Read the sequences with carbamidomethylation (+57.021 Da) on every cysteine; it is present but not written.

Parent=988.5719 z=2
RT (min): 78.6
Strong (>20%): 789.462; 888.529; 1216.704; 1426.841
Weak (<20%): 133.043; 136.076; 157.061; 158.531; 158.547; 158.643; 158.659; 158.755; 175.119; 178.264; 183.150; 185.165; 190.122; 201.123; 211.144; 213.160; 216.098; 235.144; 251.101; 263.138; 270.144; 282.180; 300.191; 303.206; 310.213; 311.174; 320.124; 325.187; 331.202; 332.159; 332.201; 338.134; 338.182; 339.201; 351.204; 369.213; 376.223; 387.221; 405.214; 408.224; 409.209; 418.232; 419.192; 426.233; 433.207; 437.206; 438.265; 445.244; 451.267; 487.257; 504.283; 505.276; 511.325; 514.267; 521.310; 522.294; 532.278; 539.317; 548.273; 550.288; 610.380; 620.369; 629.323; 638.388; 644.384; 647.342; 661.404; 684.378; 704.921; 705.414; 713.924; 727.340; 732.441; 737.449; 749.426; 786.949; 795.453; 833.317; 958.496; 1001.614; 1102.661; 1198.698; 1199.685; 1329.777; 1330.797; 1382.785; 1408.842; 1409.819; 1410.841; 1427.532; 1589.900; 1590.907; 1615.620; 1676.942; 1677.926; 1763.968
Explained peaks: {"y1 +R": 175.12, "y2 +Y": 338.18, "y3 +I": 451.27, "y5 +PI": 661.40, "y6 +A": 732.44, "y7 +G": 789.46, "y8 +V": 888.53, "y9 +L": 1001.61, "y10 +T": 1102.66, "y11 +N": 1216.70, "y12 +I": 1329.78, "y13 +P": 1426.84, "y13++": 713.92, "y14 +Y": 1589.90, "y14++": 795.45, "y15 +S": 1676.94, "y16 +S": 1763.97, "b2 +VL": 213.16, "b3 +S": 300.19, "b4 +S": 387.22, "b5 +Y": 550.29, "b6 +P": 647.34, "y11-H2O": 1198.70, "y11-NH3": 1199.69, "y13-H2O": 1408.84, "y13-NH3": 1409.82, "y13-H2O++": 704.92, "y13-NH3++": 705.41, "y14-NH3++": 786.95, "b3-H2O": 282.18, "b4-H2O": 369.21, "b5-H2O": 532.28, "b6-H2O": 629.32, "b9-NH3": 958.50, "a2": 185.17, "a5": 522.29, "internal-PI-CO": 183.15, "internal-LS": 201.12, "internal-PI": 211.14, "internal-NT": 216.10, "internal-SY": 251.10, "internal-SSY-H2O": 320.12, "internal-PIN": 325.19, "internal-SSY": 338.13, "internal-GAPI": 339.20, "internal-PINT": 426.23, "internal-PINTL": 539.32, "internal-PINTLV": 638.39, "imm Y": 136.08, "y14 isotope": 1590.91}
Peptide: VLSSYPINTLVGAPIIYR
How sure: probable, 90%
Modifications: none | Precursor mass error: +7.6 ppm | Cleavages seen: 15 of 17 | Taxon: Mus musculus | Precursor neutral mass: 1975.129 Da

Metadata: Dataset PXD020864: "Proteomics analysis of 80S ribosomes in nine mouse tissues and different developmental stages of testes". Species of origin: Mus musculus. Conditions of this sample: material: kidney; time: adult; extract: 80S ribosome (monosome) proteins. Digestion enzyme: trypsin. Fragmentation was carried out by HCD, with Orbitrap Fusion Lumos as the instrument.